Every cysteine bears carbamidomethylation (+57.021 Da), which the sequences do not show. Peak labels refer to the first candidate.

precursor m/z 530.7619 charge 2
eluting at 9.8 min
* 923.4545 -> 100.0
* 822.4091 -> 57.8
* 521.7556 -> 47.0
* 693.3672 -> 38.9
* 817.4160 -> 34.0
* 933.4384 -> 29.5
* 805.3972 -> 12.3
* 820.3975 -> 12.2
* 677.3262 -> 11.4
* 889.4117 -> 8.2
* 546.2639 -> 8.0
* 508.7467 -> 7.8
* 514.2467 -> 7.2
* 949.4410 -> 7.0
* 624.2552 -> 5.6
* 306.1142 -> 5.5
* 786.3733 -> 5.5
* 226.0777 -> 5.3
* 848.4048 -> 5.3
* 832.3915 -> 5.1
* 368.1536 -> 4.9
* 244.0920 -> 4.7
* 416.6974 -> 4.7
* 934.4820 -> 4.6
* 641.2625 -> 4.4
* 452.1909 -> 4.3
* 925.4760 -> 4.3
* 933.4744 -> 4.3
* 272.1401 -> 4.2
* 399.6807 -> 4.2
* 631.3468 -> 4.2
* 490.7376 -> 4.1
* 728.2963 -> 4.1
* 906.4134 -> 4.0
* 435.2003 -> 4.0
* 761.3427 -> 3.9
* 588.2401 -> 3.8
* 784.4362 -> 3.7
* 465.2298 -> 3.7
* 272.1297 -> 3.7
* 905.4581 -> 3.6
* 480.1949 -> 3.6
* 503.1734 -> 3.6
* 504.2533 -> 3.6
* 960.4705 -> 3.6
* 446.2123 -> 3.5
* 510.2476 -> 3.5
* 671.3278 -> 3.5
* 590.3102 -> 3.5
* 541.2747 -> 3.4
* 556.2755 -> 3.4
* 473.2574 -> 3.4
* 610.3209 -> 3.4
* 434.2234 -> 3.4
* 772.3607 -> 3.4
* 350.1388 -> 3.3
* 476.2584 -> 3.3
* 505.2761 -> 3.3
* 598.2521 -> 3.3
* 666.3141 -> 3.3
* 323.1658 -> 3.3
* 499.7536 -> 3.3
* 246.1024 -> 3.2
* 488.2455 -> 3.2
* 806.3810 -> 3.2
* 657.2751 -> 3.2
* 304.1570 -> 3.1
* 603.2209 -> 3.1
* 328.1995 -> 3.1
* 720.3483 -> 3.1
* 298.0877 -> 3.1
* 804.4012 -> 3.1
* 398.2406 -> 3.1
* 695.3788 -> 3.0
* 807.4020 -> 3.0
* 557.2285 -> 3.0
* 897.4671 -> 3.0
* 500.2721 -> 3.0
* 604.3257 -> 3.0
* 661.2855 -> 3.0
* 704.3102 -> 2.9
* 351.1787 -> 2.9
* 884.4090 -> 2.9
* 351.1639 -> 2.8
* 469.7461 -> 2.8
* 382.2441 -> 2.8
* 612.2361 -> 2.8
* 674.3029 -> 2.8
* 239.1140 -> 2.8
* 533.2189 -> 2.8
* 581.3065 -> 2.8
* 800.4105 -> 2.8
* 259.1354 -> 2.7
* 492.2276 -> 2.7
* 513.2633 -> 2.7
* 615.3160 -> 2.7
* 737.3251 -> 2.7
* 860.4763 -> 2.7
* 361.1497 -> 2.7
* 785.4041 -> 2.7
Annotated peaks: 923.4545 y8, 822.4091 y7, 521.7556 precursor-H2O²⁺, 693.3672 y6, 368.1536 b3, 641.2625 b6-H2O, 588.2401 b5, 772.3607 b7, 804.4012 y7-H2O, 239.1140 b2
Peptide candidates: {"HTEYGALNR": 0.98}
Error: -0.5 ppm; Share of listed intensity explained: 39%; Backbone bonds with an ion: 5 of 8; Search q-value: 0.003; Source protein: Protein NipSnap homolog 3A (NIPSNAP3A, Q9UFN0); Protein positions: 185-193; Organism: Homo sapiens; Cleavage: one end was not made by the enzyme

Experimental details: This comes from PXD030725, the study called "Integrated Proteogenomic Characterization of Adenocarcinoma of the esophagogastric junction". The analysed material came from Homo sapiens. The sample: material: esophagogastric junction tissue. Digestion protease: trypsin. Acquisition instrument: autoflex.